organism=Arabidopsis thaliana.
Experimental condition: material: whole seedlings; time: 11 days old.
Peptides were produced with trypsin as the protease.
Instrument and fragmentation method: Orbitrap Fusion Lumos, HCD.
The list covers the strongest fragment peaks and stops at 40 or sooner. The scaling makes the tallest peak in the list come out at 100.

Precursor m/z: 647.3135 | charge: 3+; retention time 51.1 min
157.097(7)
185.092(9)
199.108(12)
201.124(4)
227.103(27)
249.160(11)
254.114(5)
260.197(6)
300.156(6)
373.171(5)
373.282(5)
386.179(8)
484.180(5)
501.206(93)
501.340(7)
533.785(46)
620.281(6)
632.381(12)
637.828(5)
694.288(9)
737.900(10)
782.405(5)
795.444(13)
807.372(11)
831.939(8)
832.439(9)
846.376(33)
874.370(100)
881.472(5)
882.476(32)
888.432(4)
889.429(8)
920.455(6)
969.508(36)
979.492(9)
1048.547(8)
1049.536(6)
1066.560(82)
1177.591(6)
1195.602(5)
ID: RNDDFPEPSSYMQLLK
Certainty: 0.99
PTMs: none
Formula: C85H130N22O28S
Mass error: +2.1 ppm
Observed mass: 1938.919 Da
Residues the ladder does not order: R1-D3, F5-P6, L15-K16
Peaks accounted for: 157.10 = int. PS-28, 185.09 = int. PS, 199.11 = int. PE-28, 227.10 = int. PE, 260.20 = y2, 373.17 = b6^2+, 373.28 = y3, 386.18 = b3, 484.18 = b4-17, 501.21 = b4, 501.34 = y4, 533.79 = y9^2+, 632.38 = y5, 637.83 = y11-18^2+, 694.29 = int. PSSYMQ, 795.44 = y6, 846.38 = a7, 874.37 = b7, 882.48 = y7, 969.51 = y8, 1048.55 = y9-18, 1049.54 = y9-17, 1066.56 = y9, 1177.59 = y10-18, 1195.60 = y10